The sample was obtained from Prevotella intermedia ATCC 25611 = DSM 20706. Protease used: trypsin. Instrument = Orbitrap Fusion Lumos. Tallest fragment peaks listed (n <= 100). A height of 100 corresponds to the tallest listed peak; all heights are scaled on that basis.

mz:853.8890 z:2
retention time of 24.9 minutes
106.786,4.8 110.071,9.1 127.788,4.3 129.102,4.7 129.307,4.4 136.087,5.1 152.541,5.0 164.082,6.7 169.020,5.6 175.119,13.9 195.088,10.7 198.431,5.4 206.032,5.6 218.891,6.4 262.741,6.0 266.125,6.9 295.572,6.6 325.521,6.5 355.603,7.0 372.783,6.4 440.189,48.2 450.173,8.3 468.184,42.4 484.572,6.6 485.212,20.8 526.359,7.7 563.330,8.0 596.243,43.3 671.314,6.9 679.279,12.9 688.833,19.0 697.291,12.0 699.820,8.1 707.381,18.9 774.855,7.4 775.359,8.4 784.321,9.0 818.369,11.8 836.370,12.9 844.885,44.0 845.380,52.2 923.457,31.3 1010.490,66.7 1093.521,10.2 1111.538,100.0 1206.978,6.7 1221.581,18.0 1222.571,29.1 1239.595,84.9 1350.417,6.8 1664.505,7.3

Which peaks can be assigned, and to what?
110.07 immonium H | 175.12 y1 | 195.09 internal GH | 266.13 internal HQ | 440.19 a5 | 450.17 b5-H2O | 468.18 b5 | 563.33 y4 | 596.24 b6 | 679.28 b7-H2O | 688.83 y12^2+ | 697.29 b7 | 707.38 y6 | 774.86 y14^2+ | 775.36 y14^2+ M+1 | 784.32 b8 | 818.37 y15^2+ | 844.89 precursor-H2O^2+ | 845.38 precursor-NH3^2+ | 923.46 y8 | 1010.49 y9 | 1093.52 y10-H2O | 1111.54 y10 | 1221.58 y11-H2O | 1222.57 y11-NH3 | 1239.60 y11

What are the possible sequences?
  ASDGHQTSSEGSFQIR	0.99